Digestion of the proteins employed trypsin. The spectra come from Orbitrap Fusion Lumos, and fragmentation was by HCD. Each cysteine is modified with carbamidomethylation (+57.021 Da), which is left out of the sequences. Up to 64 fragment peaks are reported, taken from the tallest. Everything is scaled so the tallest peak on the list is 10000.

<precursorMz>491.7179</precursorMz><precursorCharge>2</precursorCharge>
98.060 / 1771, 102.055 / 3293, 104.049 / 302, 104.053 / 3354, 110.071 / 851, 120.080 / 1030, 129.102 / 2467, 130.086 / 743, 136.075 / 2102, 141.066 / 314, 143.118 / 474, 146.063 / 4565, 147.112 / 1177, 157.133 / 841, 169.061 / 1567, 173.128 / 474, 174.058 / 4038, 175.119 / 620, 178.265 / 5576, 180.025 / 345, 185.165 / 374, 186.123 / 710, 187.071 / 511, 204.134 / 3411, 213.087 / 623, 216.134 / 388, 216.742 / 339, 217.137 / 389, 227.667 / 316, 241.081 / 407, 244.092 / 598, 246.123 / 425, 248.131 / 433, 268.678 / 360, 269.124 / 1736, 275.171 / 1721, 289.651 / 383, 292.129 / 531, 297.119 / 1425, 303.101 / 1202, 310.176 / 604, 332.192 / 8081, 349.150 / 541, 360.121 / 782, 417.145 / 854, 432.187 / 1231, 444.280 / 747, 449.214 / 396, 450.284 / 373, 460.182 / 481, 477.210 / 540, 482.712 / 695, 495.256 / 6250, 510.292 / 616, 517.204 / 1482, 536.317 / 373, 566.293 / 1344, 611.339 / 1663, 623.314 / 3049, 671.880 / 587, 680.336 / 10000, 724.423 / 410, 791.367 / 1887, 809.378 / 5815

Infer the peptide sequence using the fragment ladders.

With m/z 491.7179 and charge 2+, the precursor has a neutral mass of 981.421 Da.

y series, read from the C-terminus, beginning at water plus a proton (19.018):
y1 147.112: +128.094 = K
y2 204.134: +57.022 = G
y3 275.171: +71.037 = A
y4 332.192: +57.021 = G
y5 495.256: +163.064 = Y
y6 566.293: +71.037 = A
y7 623.314: +57.021 = G
y8 680.336: +57.022 = G
y9 809.378: +129.042 = E
Delta mass, final y ion to intact peptide (MH+): 173.05 = M with the terminal +42.01

b series, read from the N-terminus, starting from a proton (1.007):
b1 174.058: +173.051 = M with the terminal +42.01
b2 303.101: +129.043 = E
b3 360.121: +57.020 = G
b4 417.145: +57.024 = G

Record: peptide [Acetyl]-MEGGAYGAGK, matched; mass 981.423 Da, calculated.

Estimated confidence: very high, 99%
Annotated peaks:
| m/z | ion |
|---|---|
| 147.11 | y1 |
| 204.13 | y2 |
| 275.17 | y3 |
| 332.19 | y4 |
| 495.26 | y5 |
| 248.13 | y5++ |
| 566.29 | y6 |
| 623.31 | y7 |
| 680.34 | y8 |
| 809.38 | y9 |
| 174.06 | b1 |
| 303.10 | b2 |
| 360.12 | b3 |
| 417.15 | b4 |
| 129.10 | y1-H2O |
| 130.09 | y1-NH3 |
| 186.12 | y2-H2O |
| 791.37 | y9-H2O |
| 146.06 | a1 |
| 482.71 | p-H2O++ |
| 169.06 | EG-H2O internal |
| 187.07 | EG internal |
| 244.09 | EGG internal |
| 292.13 | GAY internal |
| 349.15 | GGAY internal |
| 102.06 | imm E |
| 104.05 | imm M |
| 136.08 | imm Y |